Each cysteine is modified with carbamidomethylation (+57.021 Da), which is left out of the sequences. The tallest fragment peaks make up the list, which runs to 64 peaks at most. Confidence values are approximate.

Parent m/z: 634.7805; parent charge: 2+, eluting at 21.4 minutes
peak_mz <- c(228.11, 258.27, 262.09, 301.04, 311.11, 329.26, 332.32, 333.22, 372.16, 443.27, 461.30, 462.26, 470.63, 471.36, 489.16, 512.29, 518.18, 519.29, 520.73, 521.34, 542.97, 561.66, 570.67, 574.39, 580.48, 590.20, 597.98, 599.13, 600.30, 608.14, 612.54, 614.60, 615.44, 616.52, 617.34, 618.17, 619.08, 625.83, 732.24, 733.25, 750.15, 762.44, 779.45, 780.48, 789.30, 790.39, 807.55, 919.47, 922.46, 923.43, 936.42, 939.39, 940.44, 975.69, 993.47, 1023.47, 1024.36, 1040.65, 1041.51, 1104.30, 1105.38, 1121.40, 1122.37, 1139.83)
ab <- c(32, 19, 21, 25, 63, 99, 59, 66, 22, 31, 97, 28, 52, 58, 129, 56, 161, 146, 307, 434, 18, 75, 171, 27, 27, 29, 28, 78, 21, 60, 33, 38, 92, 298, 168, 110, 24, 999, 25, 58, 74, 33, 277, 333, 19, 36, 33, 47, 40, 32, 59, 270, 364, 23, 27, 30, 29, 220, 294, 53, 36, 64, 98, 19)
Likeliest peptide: AGVTCFNGEGQ(deam)K
Probability: 0.98
Also possible: none close
Mods: deamidation on Q11
Chemical formula: C52H81N15O20S
Monoisotopic mass: 1267.5503 Da
Mass error: -3.0 ppm
Backbone bonds with an ion: 8 of 11
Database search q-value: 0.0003
Precursor neutral mass: 1267.546 Da
Fragment matches: 228.11 is b3, 258.27 is y2-H2O, 329.26 is b4, 333.22 is y3, 461.30 is a5, 489.16 is b5, 519.29 is y5, 521.34 is y9++, 570.67 is y10++, 625.83 is precursor-H2O++, 733.25 is b7-NH3, 762.44 is y7-H2O, 779.45 is a8, 780.48 is y7, 789.30 is b8-H2O, 790.39 is b8-NH3, 919.47 is b9-NH3, 922.46 is y8-H2O, 936.42 is b9, 940.44 is y8, 993.47 is b10, 1023.47 is y9-H2O, 1041.51 is y9, 1122.37 is b11

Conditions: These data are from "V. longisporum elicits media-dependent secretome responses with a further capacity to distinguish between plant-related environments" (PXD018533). Species sampled: Verticillium longisporum. The sample: strain: Vl43; material: culture supernatant (exoproteome); medium: simulated xylem medium; time: 4 days in test medium after 4 days pre-culture. Protease: trypsin. Tandem mass spectra were obtained on LTQ Orbitrap Velos by means of CID fragmentation. Fragments were measured at unit resolution, so match them within 0.5 m/z.